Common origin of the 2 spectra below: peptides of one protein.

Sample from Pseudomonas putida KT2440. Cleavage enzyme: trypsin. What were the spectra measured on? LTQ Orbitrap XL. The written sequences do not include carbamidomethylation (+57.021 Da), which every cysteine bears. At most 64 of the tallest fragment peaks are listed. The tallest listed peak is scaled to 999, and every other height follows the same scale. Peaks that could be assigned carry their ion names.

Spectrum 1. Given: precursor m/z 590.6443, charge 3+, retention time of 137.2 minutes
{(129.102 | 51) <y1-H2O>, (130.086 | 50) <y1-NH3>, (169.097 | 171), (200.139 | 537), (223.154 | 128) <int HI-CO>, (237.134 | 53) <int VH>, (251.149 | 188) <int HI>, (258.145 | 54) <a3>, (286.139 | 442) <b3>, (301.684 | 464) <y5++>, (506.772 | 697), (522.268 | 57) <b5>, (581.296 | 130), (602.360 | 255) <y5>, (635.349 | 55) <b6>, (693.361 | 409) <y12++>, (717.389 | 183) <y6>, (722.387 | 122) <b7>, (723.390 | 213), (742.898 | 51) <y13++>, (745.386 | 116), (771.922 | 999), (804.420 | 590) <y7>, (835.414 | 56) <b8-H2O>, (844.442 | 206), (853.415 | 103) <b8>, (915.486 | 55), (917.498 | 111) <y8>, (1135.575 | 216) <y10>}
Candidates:
#1 DGLVHISMLSDARVEK | confident

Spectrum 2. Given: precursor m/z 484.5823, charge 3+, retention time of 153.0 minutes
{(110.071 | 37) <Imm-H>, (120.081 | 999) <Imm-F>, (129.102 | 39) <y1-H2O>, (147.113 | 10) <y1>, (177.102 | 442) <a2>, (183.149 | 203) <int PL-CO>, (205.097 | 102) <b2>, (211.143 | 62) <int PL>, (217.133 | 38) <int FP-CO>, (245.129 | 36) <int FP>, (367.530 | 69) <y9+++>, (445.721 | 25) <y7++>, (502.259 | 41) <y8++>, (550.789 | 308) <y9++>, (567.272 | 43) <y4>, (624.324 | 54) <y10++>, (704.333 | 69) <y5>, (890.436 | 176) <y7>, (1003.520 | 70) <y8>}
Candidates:
#1 GFFPLSVHYQEK | confident

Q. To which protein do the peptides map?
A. Polyribonucleotide nucleotidyltransferase (pnp, Q88DW0).

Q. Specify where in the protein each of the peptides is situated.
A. GFFPLSVHYQEK (55-66), DGLVHISMLSDARVEK (647-662).

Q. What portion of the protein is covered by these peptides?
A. Sequence coverage is 4% (28 of 701 residues).